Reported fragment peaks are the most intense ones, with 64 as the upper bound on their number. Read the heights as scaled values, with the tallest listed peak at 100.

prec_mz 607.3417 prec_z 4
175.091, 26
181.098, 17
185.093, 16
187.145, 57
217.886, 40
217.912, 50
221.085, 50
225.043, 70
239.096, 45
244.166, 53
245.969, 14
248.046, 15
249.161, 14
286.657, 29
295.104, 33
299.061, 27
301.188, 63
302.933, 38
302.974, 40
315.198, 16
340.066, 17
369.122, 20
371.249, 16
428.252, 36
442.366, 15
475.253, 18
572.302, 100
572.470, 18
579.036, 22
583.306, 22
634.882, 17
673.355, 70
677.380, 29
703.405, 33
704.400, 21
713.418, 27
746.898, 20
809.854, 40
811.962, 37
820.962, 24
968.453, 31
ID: TLLDRVKLESPTVSTLTPSSPGK, very likely, 90%
Modifications: none | Calculated mass: 2425.3428 Da | Error: -2.1 ppm | Matched intensity: 32% | Bond coverage: 6 of 22 | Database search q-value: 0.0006 | Protein match: Pyrroline-5-carboxylate reductase 2 (PYCR2, Q96C36) | Position in protein: 285-307 | Neutral mass: 2425.338 Da | Order not fixed by the main ion series: T1-T12, V13-T15, P21-K23
Explained peaks:
| m/z | ion |
|---|---|
| 187.145 | a2 |
| 286.657 | y6(2+) |
| 301.188 | y3 |
| 475.253 | y5 |
| 572.302 | y6 |
| 673.355 | y7 |
| 677.380 | b12(2+) |
| 811.962 | b15-18(2+) |
| 820.962 | b15(2+) |

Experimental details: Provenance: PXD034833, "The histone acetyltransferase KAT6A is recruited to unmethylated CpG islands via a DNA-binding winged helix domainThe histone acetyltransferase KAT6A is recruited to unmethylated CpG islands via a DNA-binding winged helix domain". This one is from Homo sapiens. Experimental condition: strain: HEK293; material: cells; extract: FLAG immunoprecipitation. Protease used: trypsin. Data were collected with HCD fragmentation on Q Exactive HF.